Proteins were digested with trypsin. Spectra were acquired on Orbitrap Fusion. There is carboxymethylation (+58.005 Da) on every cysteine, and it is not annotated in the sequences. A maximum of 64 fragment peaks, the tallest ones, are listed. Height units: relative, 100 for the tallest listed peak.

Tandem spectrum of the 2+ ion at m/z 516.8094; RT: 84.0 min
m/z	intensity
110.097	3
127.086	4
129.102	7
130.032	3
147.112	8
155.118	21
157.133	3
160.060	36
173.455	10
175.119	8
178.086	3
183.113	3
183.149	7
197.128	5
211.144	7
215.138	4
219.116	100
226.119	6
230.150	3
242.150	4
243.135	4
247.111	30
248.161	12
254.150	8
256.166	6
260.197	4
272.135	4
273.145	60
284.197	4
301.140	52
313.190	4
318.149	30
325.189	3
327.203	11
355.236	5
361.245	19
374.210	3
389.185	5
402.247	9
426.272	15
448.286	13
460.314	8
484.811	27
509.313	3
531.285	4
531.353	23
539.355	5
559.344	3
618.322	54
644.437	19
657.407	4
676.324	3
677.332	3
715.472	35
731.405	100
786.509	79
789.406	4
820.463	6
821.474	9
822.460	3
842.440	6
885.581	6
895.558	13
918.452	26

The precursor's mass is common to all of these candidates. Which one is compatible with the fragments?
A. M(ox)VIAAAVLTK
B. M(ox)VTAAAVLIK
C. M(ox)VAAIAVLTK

C, namely M(ox)VAAIAVLTK. The number of matched b and y ions is 8 for A, 5 for B and 12 for C.

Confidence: very high, 99%
Peak assignments:
* 129.102 = y1-H2O
* 147.112 = y1
* 183.113 = b2-CH4SO
* 219.116 = a2
* 230.150 = y2-H2O
* 242.150 = internal-VAA
* 247.111 = b2
* 248.161 = y2
* 254.150 = b3-CH4SO
* 256.166 = internal-AAI
* 284.197 = internal-IAV
* 318.149 = b3
* 325.189 = b4-CH4SO
* 327.203 = internal-AAIA
* 355.236 = internal-VAAI
* 361.245 = y3
* 389.185 = b4
* 460.314 = y4
* 484.811 = parent-CH4SO++
* 509.313 = b6-CH4SO
* 531.353 = y5
* 644.437 = y6
* 715.472 = y7
* 786.509 = y8
* 885.581 = y9